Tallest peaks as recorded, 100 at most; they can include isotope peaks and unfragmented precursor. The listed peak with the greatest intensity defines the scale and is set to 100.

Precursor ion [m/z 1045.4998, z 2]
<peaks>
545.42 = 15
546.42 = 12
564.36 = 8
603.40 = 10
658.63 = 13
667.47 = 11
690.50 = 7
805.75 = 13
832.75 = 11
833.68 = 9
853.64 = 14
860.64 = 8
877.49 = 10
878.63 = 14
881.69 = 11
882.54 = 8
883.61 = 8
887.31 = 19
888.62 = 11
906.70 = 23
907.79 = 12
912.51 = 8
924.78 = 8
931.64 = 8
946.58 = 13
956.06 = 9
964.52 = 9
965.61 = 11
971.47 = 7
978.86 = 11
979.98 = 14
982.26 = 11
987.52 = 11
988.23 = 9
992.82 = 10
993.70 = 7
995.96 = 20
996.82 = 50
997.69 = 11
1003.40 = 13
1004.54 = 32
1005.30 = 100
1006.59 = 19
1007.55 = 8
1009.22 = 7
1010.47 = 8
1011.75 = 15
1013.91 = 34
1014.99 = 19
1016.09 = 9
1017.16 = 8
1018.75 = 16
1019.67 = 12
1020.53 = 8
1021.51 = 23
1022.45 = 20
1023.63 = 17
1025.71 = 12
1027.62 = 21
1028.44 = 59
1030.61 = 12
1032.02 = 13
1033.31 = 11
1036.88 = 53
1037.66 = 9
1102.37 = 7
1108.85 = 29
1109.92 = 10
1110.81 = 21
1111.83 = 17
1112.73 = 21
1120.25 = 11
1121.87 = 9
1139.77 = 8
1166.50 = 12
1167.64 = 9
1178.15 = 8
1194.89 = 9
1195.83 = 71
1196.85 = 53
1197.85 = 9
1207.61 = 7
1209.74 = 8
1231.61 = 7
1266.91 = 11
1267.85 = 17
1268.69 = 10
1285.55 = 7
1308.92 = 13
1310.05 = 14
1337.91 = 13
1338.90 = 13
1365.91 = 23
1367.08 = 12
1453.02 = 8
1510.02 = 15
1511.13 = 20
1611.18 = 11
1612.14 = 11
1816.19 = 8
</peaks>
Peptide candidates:
#1 QM[Oxidation]GFTGSGISSDTFIEQIR, 0.99
Mods: oxidation on M2
Formula: C89H140N24O32S
Bonds covered: 11 of 18
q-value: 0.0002
Protein match: Peptidase S49 domain-containing protein (SELMODRAFT_173134, D8RPI6)
Position in protein: 279-297
Observed mass: 2088.985 Da
Residues the ladder does not order: Q1-T5, E16-R19
Annotated peaks:
y4: 545.42
b5-NH3: 564.36
y5: 658.63
y6: 805.75
b9-H2O: 877.49
b9-NH3: 878.63
y7-H2O: 888.62
y7: 906.70
y7 13C: 907.79
b10-H2O: 964.52
b10-NH3: 965.61
y8: 1021.51
prec-H2O++: 1036.88
y9: 1108.85
y9 13C: 1109.92
y10: 1195.83
y10 13C: 1196.85
b13: 1285.55
y11: 1308.92
y12: 1365.91
y12 13C: 1367.08
y13: 1453.02
y14: 1510.02

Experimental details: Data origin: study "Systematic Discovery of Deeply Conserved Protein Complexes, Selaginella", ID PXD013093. Species: Selaginella moellendorffii. Recorded for this sample: run type: fraction series; material: green tissue; extract: native protein extract, size exclusion chromatography; fraction: SEC fraction 04. The peptides come from proteins digested with trypsin. Instrument of acquisition: Orbitrap Fusion Lumos. Low-resolution MS/MS; allow 0.5 m/z on fragment masses.